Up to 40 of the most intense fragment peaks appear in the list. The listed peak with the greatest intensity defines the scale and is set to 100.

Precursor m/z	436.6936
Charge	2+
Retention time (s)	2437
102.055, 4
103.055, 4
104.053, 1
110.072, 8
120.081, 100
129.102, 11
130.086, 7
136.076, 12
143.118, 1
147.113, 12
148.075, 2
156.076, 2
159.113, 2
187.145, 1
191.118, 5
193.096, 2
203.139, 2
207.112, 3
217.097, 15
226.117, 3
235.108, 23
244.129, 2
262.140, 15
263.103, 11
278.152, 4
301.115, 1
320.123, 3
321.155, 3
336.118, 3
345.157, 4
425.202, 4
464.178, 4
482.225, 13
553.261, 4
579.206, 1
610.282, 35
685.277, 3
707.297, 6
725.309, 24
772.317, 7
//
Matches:
  FDGAGYDK (confidence 99%)
Formula: C39H53N9O14; Precursor error: +1.7 ppm; Explained intensity: 78%; Protein match: Katanin p60 ATPase-containing subunit A-like 1 (KATNAL1, Q9BW62); Taxon: Homo sapiens; Precursor neutral mass: 871.373 Da; Order taken from the database: none
Fragment assignments: 120.081 Imm-F, 129.102 y1-H2O, 130.086 y1-NH3, 136.076 Imm-Y, 147.113 y1, 235.108 a2, 244.129 y2-H2O, 262.140 y2, 263.103 b2, 301.115 int(DGAG), 320.123 b3, 336.118 int(GYD), 425.202 y3, 482.225 y4, 553.261 y5, 610.282 y6, 707.297 y7-H2O, 725.309 y7

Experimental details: The sample originates from Homo sapiens. Sample details: material: colorectal tissue, microdissected cells (FFPE); clinical group: cancer. The peptides result from digestion with trypsin. Fragmented using HCD.